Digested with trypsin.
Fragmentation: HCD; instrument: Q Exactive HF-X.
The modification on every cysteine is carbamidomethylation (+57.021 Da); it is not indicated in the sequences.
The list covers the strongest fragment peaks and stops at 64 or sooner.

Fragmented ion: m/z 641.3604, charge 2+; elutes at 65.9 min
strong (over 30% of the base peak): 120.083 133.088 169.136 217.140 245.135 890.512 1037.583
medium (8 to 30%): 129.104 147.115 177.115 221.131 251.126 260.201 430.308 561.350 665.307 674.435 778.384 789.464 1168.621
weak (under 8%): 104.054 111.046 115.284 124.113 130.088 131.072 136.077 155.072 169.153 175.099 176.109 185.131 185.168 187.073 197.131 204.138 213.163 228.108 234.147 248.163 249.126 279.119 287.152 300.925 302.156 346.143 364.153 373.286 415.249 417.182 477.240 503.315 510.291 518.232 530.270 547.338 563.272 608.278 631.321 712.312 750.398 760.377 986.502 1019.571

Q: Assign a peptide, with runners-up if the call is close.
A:
1) LMFTDIMGIIK [near certain]

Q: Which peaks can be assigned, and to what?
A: a2+ at 217.140, y9+ at 1037.583, b2+ at 245.135, y8+ at 890.512, imm(F) at 120.083, y7+ at 789.464, y5+ at 561.350, y4+ at 430.308, y6+ at 674.435, y1+ at 147.115, y1-H2O+ at 129.104, y2+ at 260.201, internal FT-CO at 221.131, y10+ at 1168.621, internal MF-CO at 251.126, imm(M) at 104.054, internal FT at 249.126, y1-NH3+ at 130.088, y9-H2O++ at 510.291, internal FTD at 364.153, y9-H2O+ at 1019.571, internal IMG at 302.156, internal DIMG at 417.182, internal FTDI at 477.240, internal FTD-H2O at 346.143, internal MF at 279.119, y3+ at 373.286, b5+ at 608.278